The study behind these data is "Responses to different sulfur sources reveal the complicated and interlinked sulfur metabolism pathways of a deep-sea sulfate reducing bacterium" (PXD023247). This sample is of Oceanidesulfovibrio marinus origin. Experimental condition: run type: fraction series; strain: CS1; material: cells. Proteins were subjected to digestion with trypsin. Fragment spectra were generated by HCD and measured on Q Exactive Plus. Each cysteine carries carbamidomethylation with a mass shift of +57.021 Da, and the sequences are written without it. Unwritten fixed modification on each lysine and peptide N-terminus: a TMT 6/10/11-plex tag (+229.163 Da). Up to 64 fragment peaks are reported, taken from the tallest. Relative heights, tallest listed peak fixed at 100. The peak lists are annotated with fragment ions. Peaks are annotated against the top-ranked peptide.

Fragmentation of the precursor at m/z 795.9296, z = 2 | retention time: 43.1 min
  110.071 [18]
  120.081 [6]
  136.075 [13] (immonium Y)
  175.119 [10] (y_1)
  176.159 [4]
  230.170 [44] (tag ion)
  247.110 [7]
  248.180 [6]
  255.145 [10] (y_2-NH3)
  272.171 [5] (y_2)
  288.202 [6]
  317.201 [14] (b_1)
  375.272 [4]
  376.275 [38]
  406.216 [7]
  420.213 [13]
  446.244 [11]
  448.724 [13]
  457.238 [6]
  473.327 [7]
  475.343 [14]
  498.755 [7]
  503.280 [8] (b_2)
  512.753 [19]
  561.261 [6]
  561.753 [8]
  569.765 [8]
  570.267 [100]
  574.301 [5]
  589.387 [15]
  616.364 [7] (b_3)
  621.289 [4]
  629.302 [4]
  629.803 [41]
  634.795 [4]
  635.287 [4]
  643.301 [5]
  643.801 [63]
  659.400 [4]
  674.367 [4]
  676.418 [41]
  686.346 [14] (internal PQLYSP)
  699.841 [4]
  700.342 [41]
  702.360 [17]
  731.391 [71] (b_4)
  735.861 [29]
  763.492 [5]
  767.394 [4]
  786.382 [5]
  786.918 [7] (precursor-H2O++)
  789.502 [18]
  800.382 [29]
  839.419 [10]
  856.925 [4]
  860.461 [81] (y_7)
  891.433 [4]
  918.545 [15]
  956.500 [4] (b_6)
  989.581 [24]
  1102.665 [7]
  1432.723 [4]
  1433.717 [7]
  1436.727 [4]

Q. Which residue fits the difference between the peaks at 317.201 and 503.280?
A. Measured gap 186.079 versus residue mass 186.079: a match to tryptophan (W).

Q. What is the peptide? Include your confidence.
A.
1. SWIDPQLYSPR (firm)
Probable co-eluting peptide: TDQQHGQDFLAELSNVK, charge 3, m/z 796.76; its peaks: 376.275 y_1, 446.244 b_2, 475.343 y_2, 574.301 b_3, 589.387 y_3, 676.418 y_4, 702.360 b_4, 789.502 y_5, 839.419 b_5, 918.545 y_6, 989.581 y_7, 1102.665 y_8